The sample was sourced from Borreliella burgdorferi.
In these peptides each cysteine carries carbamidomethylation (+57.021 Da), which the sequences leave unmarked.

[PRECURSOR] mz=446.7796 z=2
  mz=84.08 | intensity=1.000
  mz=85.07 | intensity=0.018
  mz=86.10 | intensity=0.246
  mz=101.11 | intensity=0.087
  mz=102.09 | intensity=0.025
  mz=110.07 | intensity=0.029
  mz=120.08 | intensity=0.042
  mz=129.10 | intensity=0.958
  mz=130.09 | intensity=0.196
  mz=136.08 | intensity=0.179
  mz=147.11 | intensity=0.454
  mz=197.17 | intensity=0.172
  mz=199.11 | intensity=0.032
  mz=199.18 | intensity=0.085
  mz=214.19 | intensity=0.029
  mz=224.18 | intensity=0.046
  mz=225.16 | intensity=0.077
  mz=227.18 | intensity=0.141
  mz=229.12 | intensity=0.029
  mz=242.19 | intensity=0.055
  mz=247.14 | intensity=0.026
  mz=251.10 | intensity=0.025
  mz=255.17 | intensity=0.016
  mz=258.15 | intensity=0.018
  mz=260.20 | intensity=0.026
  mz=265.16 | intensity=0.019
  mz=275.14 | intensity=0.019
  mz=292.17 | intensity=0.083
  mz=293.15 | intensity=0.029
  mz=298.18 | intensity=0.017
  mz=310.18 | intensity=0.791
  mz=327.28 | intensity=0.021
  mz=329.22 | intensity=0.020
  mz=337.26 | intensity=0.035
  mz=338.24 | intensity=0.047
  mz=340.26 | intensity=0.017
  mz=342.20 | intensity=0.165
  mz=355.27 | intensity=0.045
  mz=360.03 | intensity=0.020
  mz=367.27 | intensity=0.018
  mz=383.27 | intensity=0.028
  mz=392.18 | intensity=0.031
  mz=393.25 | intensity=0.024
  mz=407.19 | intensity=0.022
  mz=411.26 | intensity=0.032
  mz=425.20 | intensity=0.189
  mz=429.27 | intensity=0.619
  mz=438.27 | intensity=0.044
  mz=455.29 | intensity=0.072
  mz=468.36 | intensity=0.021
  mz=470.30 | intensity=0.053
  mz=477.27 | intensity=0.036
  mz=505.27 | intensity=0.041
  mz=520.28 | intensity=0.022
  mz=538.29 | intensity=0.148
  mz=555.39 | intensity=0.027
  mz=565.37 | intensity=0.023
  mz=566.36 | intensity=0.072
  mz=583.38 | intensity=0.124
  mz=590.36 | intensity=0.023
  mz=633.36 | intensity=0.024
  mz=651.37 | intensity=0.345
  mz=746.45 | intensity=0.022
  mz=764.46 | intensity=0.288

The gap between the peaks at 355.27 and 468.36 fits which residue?
Observed difference: 113.09. Matching residue: leucine or isoleucine (L/I). Residue mass: 113.08.

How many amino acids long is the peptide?
Length: 7 residues.

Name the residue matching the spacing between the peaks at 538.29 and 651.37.
It works out to 113.08, which fits leucine or isoleucine (L/I) (residue mass 113.08).

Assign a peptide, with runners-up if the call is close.
KILLN[Deamidated]YK
Assignment confidence: high

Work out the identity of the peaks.
imm. K-NH3 (84.08) | y1-H2O (129.10) | y2 (310.18) | y1 (147.11) | y5 (651.37) | y6 (764.46) | imm. L/I (86.10) | y1-NH3 (130.09) | y3 (425.20) | imm. Y (136.08) | LLN[Deamidated] internal (342.20) | y4 (538.29) | IL internal (227.18) | b5 (583.38) | a1 (101.11) | IL-CO internal (199.18) | y2-H2O (292.17) | b2-NH3 (225.16) | b5-NH3 (566.36) | ILLN[Deamidated] internal (455.29) | b2 (242.19) | b3-NH3 (338.24) | b2-H2O (224.18) | b3 (355.27) | p-NH3++ (438.27) | LLN[Deamidated]Y internal (505.27) | b3-H2O (337.26) | LN[Deamidated]Y internal (392.18) | a2 (214.19) | LN[Deamidated] internal (229.12) | y2-NH3 (293.15) | a5 (555.39) | b5-H2O (565.37) | y4-H2O (520.28) | b6 (746.45) | y3-H2O (407.19) | a3 (327.28) | b4 (468.36) | ILL internal (340.26)

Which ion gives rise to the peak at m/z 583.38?
The identity of the m/z 583.38 peak is b5: the first 5 residues (KILLN), charge 1+.

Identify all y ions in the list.
y1, y2, y3, y4, y5 and y6.

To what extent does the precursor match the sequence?
The theoretical m/z is 446.7788, which gives an error of +1.9 ppm.

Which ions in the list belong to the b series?
b2, b3, b4, b5 and b6.